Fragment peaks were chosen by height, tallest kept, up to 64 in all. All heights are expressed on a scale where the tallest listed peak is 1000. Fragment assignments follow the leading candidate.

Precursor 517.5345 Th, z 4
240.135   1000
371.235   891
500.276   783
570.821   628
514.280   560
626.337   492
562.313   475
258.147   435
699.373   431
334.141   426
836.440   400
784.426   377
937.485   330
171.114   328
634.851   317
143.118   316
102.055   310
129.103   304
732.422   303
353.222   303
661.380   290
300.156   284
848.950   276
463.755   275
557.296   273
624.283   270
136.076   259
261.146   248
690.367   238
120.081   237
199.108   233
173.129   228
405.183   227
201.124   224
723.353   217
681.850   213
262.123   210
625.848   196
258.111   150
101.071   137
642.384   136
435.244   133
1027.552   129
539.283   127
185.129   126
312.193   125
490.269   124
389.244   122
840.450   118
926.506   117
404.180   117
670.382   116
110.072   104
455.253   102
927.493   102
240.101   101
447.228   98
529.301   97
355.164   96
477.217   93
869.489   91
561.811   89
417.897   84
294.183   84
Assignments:
y5: 562.313
y6 +V: 661.380
y7 +A: 732.422
y8 +H: 869.489
y8++: 435.244
y9 +G: 926.506
y9++: 463.755
y10 +T: 1027.552
y10++: 514.280
y11++ +L: 570.821
y12++ +Q: 634.851
y13++ +E: 699.373
y15++ +GL: 784.426
y16++ +E: 848.950
b2 +LS: 201.124
b3 +G: 258.147
b4 +L: 371.235
b5 +E: 500.276
b6 +G: 557.296
b7 +L: 670.382
b9 +EQ: 927.493
y1-H2O: 129.103
y11-H2O++: 561.811
y12-H2O++: 625.848
y12-NH3++: 626.337
y13-H2O++: 690.367
b3-H2O: 240.135
b4-H2O: 353.222
b6-H2O: 539.283
a2: 173.129
a6: 529.301
a7: 642.384
internal GL-CO: 143.118
internal GL: 171.114
internal EQ-H2O: 240.101
internal EQ: 258.111
internal GLE: 300.156
immonium Q: 101.071
immonium E: 102.055
immonium H: 110.072
Possible identities: {"LSGLEGLEQLTGHAVGMARK": "99%"}
Calculated mass: 2066.0943 Da; Protein match: Phosphate-specific transport system accessory protein PhoU (phoU, Q72D45); Location: 113-132; Organism: Nitratidesulfovibrio vulgaris; Order not shown by the fragments: L1-S2, G16-K20

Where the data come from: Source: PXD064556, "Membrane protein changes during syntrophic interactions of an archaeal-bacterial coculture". Organisms in this study: Nitratidesulfovibrio vulgaris str. Hildenborough and Methanococcus maripaludis S2. Conditions of this sample: material: whole cells; medium: CCMA medium, anaerobic, 37 °C; time: stationary phase. The protease used was trypsin. Acquisition: HCD on Orbitrap Exploris 480.